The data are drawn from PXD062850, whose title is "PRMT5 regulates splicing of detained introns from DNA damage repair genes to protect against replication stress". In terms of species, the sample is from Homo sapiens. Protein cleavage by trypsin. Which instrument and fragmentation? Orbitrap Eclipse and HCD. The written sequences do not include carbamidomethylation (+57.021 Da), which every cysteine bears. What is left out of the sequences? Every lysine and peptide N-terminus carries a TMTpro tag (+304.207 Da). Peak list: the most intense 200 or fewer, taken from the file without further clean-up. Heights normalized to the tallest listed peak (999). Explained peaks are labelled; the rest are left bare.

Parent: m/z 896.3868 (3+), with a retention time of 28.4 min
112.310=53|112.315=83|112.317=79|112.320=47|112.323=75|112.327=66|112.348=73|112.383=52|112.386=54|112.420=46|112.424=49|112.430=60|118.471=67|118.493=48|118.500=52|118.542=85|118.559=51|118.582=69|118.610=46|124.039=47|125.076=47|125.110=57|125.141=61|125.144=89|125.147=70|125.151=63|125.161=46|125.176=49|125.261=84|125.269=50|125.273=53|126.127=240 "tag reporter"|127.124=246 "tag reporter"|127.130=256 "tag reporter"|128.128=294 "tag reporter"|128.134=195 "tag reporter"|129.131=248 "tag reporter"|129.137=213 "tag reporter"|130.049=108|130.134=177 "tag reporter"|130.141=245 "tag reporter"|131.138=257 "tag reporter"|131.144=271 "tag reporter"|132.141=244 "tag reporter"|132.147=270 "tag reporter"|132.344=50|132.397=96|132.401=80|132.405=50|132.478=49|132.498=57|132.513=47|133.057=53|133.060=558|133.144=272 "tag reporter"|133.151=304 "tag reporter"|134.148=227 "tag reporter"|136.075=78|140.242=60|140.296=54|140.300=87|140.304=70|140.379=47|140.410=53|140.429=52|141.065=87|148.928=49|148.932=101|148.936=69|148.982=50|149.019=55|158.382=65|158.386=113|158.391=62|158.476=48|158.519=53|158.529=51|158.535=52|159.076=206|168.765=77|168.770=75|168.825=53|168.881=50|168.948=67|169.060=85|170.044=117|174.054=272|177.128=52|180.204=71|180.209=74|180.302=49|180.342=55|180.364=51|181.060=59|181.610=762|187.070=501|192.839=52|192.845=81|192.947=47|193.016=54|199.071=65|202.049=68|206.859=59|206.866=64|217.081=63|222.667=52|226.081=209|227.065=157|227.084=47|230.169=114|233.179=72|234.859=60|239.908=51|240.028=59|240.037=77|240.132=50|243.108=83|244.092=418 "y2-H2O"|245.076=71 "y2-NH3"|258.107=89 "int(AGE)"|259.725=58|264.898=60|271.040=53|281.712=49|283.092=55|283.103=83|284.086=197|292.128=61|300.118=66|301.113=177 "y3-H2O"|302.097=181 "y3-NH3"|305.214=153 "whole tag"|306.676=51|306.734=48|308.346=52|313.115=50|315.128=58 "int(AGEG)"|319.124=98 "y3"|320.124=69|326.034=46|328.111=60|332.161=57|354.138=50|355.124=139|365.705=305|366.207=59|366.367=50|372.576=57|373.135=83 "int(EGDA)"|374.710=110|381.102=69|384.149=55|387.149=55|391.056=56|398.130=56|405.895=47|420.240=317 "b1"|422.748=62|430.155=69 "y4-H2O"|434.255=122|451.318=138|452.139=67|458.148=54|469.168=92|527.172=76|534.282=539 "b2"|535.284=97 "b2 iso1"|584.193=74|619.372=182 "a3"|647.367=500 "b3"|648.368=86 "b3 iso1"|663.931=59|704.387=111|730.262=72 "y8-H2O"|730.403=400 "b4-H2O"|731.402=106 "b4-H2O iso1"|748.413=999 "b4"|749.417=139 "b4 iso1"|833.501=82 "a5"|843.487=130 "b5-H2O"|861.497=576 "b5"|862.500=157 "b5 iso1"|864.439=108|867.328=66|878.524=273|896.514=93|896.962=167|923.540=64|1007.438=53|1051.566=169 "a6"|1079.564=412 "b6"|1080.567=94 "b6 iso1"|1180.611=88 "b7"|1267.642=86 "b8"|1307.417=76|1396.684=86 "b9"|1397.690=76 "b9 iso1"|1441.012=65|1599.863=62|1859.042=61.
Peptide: DNLTLW[+31.9898]TSENQGDEGDAGEGEN
Chance of being right: 40%